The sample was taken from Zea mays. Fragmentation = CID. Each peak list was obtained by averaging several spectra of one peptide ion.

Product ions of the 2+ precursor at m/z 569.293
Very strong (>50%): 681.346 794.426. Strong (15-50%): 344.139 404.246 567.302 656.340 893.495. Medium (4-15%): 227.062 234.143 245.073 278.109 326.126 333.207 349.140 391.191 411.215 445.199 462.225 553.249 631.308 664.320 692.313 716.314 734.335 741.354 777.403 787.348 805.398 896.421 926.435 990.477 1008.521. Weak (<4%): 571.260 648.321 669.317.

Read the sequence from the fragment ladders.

Precursor neutral mass is 1136.571 Da (m/z 569.293, charge state 2+).

y-ion ladder, read starting at the C-terminus, from H2O plus a proton (19.018):
y2 234.143: +215.125 = a gap consistent with K + S
y3 333.207: +99.064 = V
y4 404.246: +71.039 = A
y5 567.302: +163.056 = Y
y6 681.346: +114.044 = N
y7 794.426: +113.080 = L/I
y8 893.495: +99.069 = V
y9 1008.521: +115.026 = D
What is left from the last y ion to MH+: 129.06 = E

b ions, from the N-terminus, starting at a proton (1.007):
b2 245.073: +244.066 = a gap consistent with D + E
b3 344.139: +99.066 = V
b5 571.260: +227.121 = a gap consistent with A + R, or L/I + N, or Q + V
b6 734.335: +163.075 = Y

What the steps support is EDVLNYAV[gap 215.125]; they leave the rest open. Leu and Ile weigh the same, so both are written L.

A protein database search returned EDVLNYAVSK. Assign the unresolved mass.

Gap 215.125 -> SK (215.127)
Peptide mass: 1136.571 Da (calculated).

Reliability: 99%
Marked peaks:
234.143: y2 +SK
333.207: y3 +V
404.246: y4 +A
567.302: y5 +Y
681.346: y6 +N
794.426: y7 +L
893.495: y8 +V
1008.521: y9 +D
245.073: b2 +ED
344.139: b3 +V
571.260: b5 +LN
734.335: b6 +Y
664.320: y6-NH3
777.403: y7-NH3
227.062: b2-H2O
326.126: b3-H2O
553.249: b5-H2O
716.314: b6-H2O
787.348: b7-H2O
278.109: NY internal
349.140: NYA internal
391.191: LNY internal
462.225: LNYA internal